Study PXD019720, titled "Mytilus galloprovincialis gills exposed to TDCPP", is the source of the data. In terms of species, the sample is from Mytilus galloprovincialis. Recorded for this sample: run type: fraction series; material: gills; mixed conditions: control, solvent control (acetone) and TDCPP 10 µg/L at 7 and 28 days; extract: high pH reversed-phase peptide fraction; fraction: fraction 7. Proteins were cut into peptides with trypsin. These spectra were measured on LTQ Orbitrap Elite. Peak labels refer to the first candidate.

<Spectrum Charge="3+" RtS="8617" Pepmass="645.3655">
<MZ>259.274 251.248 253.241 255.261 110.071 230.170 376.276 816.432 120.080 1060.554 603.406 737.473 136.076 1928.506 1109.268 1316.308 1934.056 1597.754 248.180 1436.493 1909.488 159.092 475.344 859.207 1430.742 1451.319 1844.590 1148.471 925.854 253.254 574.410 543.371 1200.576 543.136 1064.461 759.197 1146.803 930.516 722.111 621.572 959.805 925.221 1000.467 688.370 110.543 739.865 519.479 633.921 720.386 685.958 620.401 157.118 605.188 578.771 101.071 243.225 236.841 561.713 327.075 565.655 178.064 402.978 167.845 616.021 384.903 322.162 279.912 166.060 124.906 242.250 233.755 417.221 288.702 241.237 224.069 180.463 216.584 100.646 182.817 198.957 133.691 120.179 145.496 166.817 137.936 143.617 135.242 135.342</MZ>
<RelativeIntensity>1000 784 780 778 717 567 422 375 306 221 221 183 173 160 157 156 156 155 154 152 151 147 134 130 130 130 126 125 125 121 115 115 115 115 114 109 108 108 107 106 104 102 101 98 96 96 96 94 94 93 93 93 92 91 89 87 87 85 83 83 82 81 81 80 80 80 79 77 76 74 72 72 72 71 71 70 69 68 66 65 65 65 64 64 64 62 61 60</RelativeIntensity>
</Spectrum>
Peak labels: 110.07: imm H, 230.17: cleaved tag, 376.28: y1, 816.43: b5, 1060.55: b7, 737.47: y4, 136.08: imm Y, 475.34: y2, 574.41: y3, 688.37: b4, 101.07: imm Q
Rank 1: (+229.16)-VTEEQIMHYVVK(+229.16) (99%)
Formula: C82[13C]8H146N18[15N]2O24S
Monoisotopic mass: 1933.0749 Da
Explained intensity: 22%
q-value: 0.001
Organism: Mytilus galloprovincialis
Observed mass: 1933.075 Da
Residues the ladder does not order: V1-E4, I6-M7